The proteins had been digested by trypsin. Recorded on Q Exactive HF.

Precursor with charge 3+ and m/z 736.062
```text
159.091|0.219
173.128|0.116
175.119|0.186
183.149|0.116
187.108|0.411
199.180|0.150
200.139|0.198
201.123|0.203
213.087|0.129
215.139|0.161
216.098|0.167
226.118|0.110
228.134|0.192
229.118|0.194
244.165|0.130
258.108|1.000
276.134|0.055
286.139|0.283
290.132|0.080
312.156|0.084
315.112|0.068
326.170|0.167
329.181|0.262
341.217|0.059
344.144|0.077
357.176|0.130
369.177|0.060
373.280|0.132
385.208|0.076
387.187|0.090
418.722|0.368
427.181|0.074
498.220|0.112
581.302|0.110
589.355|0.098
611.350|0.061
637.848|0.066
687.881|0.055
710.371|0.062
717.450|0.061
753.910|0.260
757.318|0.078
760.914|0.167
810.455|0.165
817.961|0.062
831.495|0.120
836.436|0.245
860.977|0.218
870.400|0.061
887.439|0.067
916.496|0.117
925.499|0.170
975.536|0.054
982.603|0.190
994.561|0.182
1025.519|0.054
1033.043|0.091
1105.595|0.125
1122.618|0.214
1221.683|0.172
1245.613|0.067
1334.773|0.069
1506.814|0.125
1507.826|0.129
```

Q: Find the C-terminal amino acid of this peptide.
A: Lysine, written K.

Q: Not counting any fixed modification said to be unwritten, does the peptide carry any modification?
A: No modifications to list.

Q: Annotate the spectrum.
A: y3 (373.28), y5 (589.36), y6 (717.45), y7 (831.50), y8 (994.56), y9 (1122.62), y10 (1221.68), y10 2+ (611.35), y11 (1334.77), y13 (1506.81), y13 2+ (753.91), y14 2+ (810.46), y15 2+ (860.98), y16 2+ (925.50), b3 (258.11), b4 (357.18), y9-NH3 (1105.60), y16-H2O 2+ (916.50), a4 (329.18), int ADV (286.14), int LVQ (341.22), int DVE (344.14), int GDLV (385.21), int TLGD (387.19), y13 M+1 (1507.83)

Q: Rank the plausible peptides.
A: AADVETLGDLVQYNKTDLLK
Confidence: firm
Other contenders: none in contention

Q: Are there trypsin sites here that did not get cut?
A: Yes, 1: after K15.

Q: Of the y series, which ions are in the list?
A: y3, y5, y6, y7, y8, y9, y10, y11, y13, y14, y15 and y16.